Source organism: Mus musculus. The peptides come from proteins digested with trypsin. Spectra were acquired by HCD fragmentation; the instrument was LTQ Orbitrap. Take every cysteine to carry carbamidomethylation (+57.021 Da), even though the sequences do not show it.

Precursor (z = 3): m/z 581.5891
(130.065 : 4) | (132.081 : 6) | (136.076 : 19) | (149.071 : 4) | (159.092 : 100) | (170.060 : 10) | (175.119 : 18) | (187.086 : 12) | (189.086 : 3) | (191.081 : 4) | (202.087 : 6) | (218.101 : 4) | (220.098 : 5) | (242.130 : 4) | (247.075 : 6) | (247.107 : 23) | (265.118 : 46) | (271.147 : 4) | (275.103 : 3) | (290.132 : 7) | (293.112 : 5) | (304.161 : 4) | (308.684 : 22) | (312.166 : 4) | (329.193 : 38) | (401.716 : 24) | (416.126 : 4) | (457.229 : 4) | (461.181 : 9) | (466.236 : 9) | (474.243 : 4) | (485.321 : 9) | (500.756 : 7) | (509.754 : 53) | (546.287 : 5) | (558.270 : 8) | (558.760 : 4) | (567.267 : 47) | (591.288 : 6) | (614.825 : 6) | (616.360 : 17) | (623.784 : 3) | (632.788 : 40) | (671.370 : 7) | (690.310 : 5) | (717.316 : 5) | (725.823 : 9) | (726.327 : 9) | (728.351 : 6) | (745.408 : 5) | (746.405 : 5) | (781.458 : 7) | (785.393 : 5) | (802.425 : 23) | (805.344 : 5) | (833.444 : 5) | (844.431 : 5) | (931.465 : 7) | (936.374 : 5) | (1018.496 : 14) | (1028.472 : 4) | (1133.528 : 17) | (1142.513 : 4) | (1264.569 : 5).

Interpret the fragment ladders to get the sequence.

Precursor record: m/z 581.5891 | charge 3+ | neutral mass 1741.745 Da.

Beginning at water plus a proton (19.018), read the y ions from the C-terminus:
y1 175.119: +156.101 = R
y3 329.193: +154.074 = perhaps G + P (order unknown)
y4 485.321: +156.128 = K(+28.03)
y5 616.360: +131.039 = M
y6 745.408: +129.048 = E
y7 802.425: +57.017 = G
y8 931.465: +129.040 = E
y9 1018.496: +87.031 = S
y10 1133.528: +115.032 = D
y11 1264.569: +131.041 = M
Gap from the last y ion to MH+: 478.18 = a gap, not read here

Result: <gap 478.18>MDSEGEMK(me2)<gap 154.074>R, incomplete where a mass is shown.

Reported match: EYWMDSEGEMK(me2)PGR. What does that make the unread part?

478.18 = EYW (calculated 478.185)
154.074 = PG (calculated 154.074)
Whole peptide: calculated 1741.744 Da, measured 1741.745.

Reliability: good
Assigned peaks: 175.12 [y1+], 329.19 [y3+], 485.32 [y4+], 616.36 [y5+], 308.68 [y5++], 745.41 [y6+], 802.43 [y7+], 401.72 [y7++], 931.47 [y8+], 466.24 [y8++], 1018.50 [y9+], 509.75 [y9++], 1133.53 [y10+], 567.27 [y10++], 1264.57 [y11+], 632.79 [y11++], 725.82 [y12++], 293.11 [b2+], 312.17 [y3-NH3+], 785.39 [y7-NH3+], 457.23 [y8-H2O++], 623.78 [y11-H2O++], 717.32 [y12-NH3++], 275.10 [b2-H2O+], 461.18 [b3-H2O+], 265.12 [a2+], 247.08 [int(MD)], 136.08 [imm Y], 159.09 [imm W], 726.33 [y12++ isotope]